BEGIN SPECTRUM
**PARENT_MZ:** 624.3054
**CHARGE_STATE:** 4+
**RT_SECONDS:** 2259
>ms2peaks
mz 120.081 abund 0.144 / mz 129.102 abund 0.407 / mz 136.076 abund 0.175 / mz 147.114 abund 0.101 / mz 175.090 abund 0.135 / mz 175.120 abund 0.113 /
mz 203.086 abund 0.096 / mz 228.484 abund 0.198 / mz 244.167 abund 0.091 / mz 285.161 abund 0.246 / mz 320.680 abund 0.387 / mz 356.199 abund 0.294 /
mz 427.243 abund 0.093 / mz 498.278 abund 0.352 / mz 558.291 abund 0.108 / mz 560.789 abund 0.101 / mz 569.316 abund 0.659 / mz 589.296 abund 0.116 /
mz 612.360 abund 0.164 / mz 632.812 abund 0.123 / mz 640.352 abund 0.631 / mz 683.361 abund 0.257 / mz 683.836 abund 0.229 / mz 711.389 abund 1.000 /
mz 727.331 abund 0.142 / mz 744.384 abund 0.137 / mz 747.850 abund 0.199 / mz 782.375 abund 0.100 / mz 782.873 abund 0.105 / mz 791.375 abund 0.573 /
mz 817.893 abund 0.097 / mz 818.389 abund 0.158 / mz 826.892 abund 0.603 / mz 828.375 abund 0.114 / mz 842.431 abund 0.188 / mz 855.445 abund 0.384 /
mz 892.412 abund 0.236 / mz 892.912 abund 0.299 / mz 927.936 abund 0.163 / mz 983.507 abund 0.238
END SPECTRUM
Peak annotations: 147.11 y1 | 855.45 y7 | 983.51 y8 | 560.79 y9^2 | 589.30 y10^2 | 632.81 y11^2 | 747.85 y13^2 | 791.38 y14^2 | 826.89 y15^2 | 892.41 y16^2 | 927.94 y17^2 | 427.24 b5 | 498.28 b6 | 569.32 b7 | 640.35 b8 | 320.68 b8^2 | 711.39 b9 | 842.43 b10 | 129.10 y1-H2O | 782.38 y14-H2O^2 | 817.89 y15-H2O^2 | 612.36 a8 | 175.09 int(AM-CO) | 203.09 int(AM) | 120.08 Imm-F | 136.08 Imm-Y | 782.87 y14-H2O^2 isotope | 818.39 y15-H2O^2 isotope | 892.91 y16^2 isotope
Proposed peptides:
* RGAAAAAAAMASETSGHQGYQGFRK 0.99
Mods: none
Theoretical neutral mass: 2493.1931 Da
Intensity explained: 81%
Bond coverage: 14 of 24
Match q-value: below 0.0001
Stretches of unproven order: R1-A5, E13-T14, G19-R24

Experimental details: Sample source (organism): Homo sapiens. Sample details: strain: HEK-293T; material: nuclear extract; extract: mNeonGreen-Trap immunoprecipitation. The proteins were cleaved with trypsin. The spectra come from Orbitrap Exploris 480, and fragmentation was by HCD.